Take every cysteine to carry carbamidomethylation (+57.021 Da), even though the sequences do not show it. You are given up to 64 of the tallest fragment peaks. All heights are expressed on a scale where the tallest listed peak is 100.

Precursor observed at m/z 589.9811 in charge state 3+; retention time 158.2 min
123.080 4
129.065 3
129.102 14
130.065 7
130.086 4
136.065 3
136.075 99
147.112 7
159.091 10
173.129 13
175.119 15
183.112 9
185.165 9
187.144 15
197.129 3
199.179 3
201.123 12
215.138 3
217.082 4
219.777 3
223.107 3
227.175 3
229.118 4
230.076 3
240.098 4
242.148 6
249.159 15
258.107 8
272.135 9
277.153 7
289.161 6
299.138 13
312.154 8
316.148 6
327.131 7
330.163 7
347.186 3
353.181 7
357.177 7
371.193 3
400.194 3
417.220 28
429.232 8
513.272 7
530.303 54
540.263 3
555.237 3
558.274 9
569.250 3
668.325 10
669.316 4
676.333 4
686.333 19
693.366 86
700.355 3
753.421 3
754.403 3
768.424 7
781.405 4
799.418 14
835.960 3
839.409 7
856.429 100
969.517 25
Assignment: LSEVEQLLYYLQNR (prob. 99%)
Calculated mass: 1766.9203 Da; Cleavages seen: 12 of 13; Order taken from the database: L1-S2
Assigned peaks: 175.119 (y1), 289.161 (y2), 417.220 (y3), 530.303 (y4), 693.366 (y5), 347.186 (y5²⁺), 856.429 (y6), 969.517 (y7), 201.123 (b2), 330.163 (b3), 429.232 (b4), 558.274 (b5), 686.333 (b6), 799.418 (b7), 272.135 (y2-NH3), 400.194 (y3-NH3), 513.272 (y4-NH3), 676.333 (y5-NH3), 839.409 (y6-NH3), 183.112 (b2-H2O), 312.154 (b3-H2O), 540.263 (b5-H2O), 668.325 (b6-H2O), 781.405 (b7-H2O), 173.129 (a2), 199.179 (internal LL-CO), 217.082 (internal SE), 227.175 (internal LL), 229.118 (internal EV), 240.098 (internal EQ-H2O), 242.148 (internal QL), 249.159 (internal LY-CO), 258.107 (internal EQ), 277.153 (internal LY), 299.138 (internal YY-CO), 316.148 (internal SEV), 327.131 (internal YY), 353.181 (internal EQL-H2O), 357.177 (internal VEQ), 371.193 (internal EQL), 136.075 (immonium Y)

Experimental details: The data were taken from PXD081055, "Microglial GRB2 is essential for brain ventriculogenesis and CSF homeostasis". The biological source of the sample is Mus musculus. Sample details: material: whole brain; genotype: microglia-specific Grb2 knockout (Cx3cr1-Cre Grb2 fl/fl); health: hydrocephalus. The proteins were cleaved with trypsin. Fragmentation: HCD; instrument: Q Exactive Plus.